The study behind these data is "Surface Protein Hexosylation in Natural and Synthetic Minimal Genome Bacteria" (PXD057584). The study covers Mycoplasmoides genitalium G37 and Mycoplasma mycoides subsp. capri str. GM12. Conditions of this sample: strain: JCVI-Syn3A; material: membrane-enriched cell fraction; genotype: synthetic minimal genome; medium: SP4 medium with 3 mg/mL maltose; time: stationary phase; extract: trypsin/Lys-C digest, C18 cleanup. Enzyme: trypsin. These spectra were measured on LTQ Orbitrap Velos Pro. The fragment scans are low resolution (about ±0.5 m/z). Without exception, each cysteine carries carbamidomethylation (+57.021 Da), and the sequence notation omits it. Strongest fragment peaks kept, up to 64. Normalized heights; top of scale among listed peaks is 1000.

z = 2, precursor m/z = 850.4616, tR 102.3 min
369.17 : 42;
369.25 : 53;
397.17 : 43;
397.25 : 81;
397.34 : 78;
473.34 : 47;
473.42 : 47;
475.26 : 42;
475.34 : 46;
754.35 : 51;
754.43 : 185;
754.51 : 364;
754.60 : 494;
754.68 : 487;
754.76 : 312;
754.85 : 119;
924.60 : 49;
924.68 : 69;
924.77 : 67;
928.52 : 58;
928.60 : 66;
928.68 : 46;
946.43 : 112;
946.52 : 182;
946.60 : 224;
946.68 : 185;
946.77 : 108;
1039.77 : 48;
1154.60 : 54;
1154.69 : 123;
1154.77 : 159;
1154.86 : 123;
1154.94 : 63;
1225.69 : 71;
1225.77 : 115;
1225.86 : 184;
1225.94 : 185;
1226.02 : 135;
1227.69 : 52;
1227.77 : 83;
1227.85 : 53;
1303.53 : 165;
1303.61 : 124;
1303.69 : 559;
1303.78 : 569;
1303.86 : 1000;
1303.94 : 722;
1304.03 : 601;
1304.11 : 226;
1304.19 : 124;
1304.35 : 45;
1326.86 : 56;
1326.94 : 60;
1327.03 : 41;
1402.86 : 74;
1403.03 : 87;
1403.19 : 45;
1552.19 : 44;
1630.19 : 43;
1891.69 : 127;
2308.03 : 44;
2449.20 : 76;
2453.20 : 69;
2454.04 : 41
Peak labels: y4 = 473.34 | b4 = 475.34 | y7 = 754.60 | y9 = 924.68 | b9-H2O = 928.60 | b9 = 946.60 | y10 = 1039.77 | y11 = 1154.77 | y12 = 1225.94 | b12 = 1227.77 | b13 = 1326.94
Best hit: FDLVADDGLPAIVNIK
Posterior probability: 0.75
Observed mass: 1698.909 Da